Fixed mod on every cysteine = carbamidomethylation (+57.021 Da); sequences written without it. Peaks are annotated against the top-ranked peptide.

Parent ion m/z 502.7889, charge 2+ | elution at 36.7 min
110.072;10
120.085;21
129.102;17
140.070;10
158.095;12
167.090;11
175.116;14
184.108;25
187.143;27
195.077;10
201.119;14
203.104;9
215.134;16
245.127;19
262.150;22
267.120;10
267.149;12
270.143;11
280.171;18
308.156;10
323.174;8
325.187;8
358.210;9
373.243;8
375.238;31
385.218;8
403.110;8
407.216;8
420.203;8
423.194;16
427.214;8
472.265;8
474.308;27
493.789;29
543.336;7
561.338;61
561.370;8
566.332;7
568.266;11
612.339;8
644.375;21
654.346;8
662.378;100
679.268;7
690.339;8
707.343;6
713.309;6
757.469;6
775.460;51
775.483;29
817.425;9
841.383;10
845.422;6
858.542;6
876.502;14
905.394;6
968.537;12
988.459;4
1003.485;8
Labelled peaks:
ion	m/z
y1	175.116
y2	262.150
y3	375.238
y4	474.308
y5	561.338
y6	662.378
y7	775.460
y8	876.502
y1-NH3	158.095
y2-NH3	245.127
y3-NH3	358.210
y5-H2O	543.336
y6-H2O	644.375
y6-NH3^2	323.174
y7-H2O	757.469
b3-H2O	325.187
b4-NH3	427.214
b6-H2O	612.339
p-H2O^2	493.789
Rank 1: QTLTSVLSR
Match probability: 0.99
Next best: none close
Monoisotopic mass: 1003.5662 Da
Precursor mass error: -2.9 ppm
Explained intensity: 50%
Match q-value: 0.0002
Source protein: Alpha-1,3-mannosyl-glycoprotein 4-beta-N-acetylglucosaminyltransferase-like protein MGAT4D (Mgat4d, Q9D4R2)
Protein's organism: Mus musculus
Order not shown by the fragments: none

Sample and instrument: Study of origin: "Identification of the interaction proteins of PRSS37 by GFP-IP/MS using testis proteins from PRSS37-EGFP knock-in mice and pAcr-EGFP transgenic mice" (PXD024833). Species sampled: Mus musculus. The study seeks interaction partners of the testis serine protease PRSS37. GFP immunoprecipitations from testis lysates of PRSS37-EGFP knock-in heterozygous mice (three) were compared with those from pAcr-EGFP transgenic mice (three), which served as negative controls for nonspecific binding to anti-GFP beads. Conditions of this sample: material: testis; genotype: pAcr-EGFP transgenic; extract: anti-GFP immunoprecipitation. The sample was digested using trypsin. Analysis was carried out on TripleTOF 5600.